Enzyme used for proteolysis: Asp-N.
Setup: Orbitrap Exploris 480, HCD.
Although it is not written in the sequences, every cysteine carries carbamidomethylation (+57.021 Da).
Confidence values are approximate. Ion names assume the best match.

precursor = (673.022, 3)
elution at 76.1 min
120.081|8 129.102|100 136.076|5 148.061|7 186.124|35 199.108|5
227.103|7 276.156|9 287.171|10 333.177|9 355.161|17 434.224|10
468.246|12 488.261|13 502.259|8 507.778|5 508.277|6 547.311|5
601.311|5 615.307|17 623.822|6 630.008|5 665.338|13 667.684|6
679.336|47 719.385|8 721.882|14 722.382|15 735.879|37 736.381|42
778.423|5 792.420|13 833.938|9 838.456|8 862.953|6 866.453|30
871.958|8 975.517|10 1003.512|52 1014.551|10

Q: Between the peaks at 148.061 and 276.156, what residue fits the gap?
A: Here the gap is 128.095, a match for lysine (K) with its residue mass of 128.095.

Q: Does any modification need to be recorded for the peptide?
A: No.

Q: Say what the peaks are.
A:
m/z 148.06: y1 +E
m/z 276.16: y2 +K
m/z 333.18: y3 +G
m/z 434.22: y4 +T
m/z 547.31: y5 +I
m/z 1014.55: y9
m/z 507.78: y9++
m/z 719.39: b6
m/z 866.45: b7 +F
m/z 1003.51: b8 +H
m/z 502.26: b8++
m/z 615.31: b10++ +PE
m/z 679.34: b11++ +Q
m/z 735.88: b12++ +L
m/z 792.42: b13++ +I
m/z 833.94: b14-H2O++
m/z 838.46: a7
m/z 975.52: a8
m/z 186.12: int. GK
m/z 199.11: int. PE-CO
m/z 227.10: int. PE
m/z 287.17: int. TGK
m/z 355.16: int. PEQ
m/z 468.25: int. PEQL
m/z 120.08: F immonium
m/z 136.08: Y immonium
m/z 508.28: y9++ 13C
m/z 736.38: b12++ 13C

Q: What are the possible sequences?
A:
1) GTYRQLFHPEQLITGKE: very likely
2) GTYRQIFHPEQLITGKE: long shot
These differ only by I and L, which have the same mass.

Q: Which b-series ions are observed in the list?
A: b6, b7, b8, b10, b11, b12 and b13.

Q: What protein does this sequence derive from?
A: Tubulin alpha chain (LOC113497986, A0A2H4WW89), residues 81 to 97; it is shared, with other genes numbering 2.

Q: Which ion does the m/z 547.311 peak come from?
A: For m/z 547.311, the assignment is y5: the last 5 residues (ITGKE), charge 1+.